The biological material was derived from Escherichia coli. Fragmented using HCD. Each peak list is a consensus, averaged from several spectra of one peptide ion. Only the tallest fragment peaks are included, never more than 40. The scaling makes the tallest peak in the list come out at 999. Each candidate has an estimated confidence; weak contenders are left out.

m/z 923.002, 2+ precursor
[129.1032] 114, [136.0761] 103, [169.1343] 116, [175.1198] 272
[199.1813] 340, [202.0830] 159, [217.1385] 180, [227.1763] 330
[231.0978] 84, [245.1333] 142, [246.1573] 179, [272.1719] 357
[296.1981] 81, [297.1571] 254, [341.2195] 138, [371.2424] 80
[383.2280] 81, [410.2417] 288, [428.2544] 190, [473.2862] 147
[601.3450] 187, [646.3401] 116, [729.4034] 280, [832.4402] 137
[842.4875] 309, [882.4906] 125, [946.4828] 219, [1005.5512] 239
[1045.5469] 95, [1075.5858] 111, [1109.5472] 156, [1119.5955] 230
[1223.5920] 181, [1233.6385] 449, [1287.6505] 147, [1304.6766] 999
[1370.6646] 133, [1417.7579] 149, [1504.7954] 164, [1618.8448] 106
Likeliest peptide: ILNSIANNYLQQNIAR (prob. 99%)
Formula: C80H133N25O25 | Matched intensity: 66%
Interpreted peaks: y1 = 175.1198; y2 = 246.1573; y4 = 473.2862; y5 = 601.3450; y6 = 729.4034; y7 = 842.4875; y8 = 1005.5512; y9 = 1119.5955; y10 = 1233.6385; y11 = 1304.6766; y12 = 1417.7579; y13 = 1504.7954; y14 = 1618.8448; b2 = 227.1763; b3 = 341.2195; b4 = 428.2544; y11-17 = 1287.6505; b4-18 = 410.2417; a2 = 199.1813; int NS = 202.0830; imm(Y) = 136.0761